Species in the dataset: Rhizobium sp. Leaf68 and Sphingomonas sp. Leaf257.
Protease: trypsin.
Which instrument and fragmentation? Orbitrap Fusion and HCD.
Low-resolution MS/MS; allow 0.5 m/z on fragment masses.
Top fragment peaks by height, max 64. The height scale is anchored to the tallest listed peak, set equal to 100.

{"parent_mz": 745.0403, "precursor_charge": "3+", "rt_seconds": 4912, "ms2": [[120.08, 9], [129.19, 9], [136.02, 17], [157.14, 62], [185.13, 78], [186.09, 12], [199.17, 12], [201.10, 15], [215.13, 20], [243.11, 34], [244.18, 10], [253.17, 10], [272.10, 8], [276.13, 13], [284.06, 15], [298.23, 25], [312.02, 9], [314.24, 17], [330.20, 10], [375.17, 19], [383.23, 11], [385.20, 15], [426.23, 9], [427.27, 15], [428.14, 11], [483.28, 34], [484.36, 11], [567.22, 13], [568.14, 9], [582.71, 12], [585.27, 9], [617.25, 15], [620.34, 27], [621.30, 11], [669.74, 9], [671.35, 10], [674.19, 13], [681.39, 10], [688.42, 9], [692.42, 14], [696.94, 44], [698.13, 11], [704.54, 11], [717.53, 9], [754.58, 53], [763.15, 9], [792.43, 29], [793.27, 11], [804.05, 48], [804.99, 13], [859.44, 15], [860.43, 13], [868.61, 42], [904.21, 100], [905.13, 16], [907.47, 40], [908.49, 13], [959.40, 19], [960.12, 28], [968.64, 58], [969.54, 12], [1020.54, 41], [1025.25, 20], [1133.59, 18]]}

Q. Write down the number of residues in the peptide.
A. It contains 20 residues.

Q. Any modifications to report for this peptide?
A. Yes, namely carbamidomethylation on C9.

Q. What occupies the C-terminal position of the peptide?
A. Arginine, R.

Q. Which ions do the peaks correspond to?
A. 157.14 (a2 or y1-H2O); 185.13 (b2); 298.23 (b3); 426.23 (y3); 427.27 (b4); 483.28 (y4); 484.36 (y4 13C); 567.22 (y10(2+)); 620.34 (y5); 621.30 (y5 13C); 696.94 (y12(2+)); 754.58 (y13(2+)); 763.15 (b14-H2O(2+)); 792.43 (y7); 793.27 (y7 13C); 804.05 (y14(2+)); 868.61 (y15(2+)); 904.21 (y16(2+)); 907.47 (y8); 908.49 (y8 13C); 968.64 (y17(2+)); 1020.54 (y9); 1025.25 (y18(2+)); 1133.59 (y10)

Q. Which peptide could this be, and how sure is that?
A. ALIEAEVDC(cam)VIIDTAHGHNR (very high, 99%)

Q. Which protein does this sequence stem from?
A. Inosine-5'-monophosphate dehydrogenase (guaB, A0A147J8P3, Sphingomonas sanguinis), residues 233 to 252.

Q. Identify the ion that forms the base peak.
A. The ion y16(2+) gives the peak at m/z 904.21; it corresponds to the last 16 residues (AEVDCVIIDTAHGHNR), charge 2+.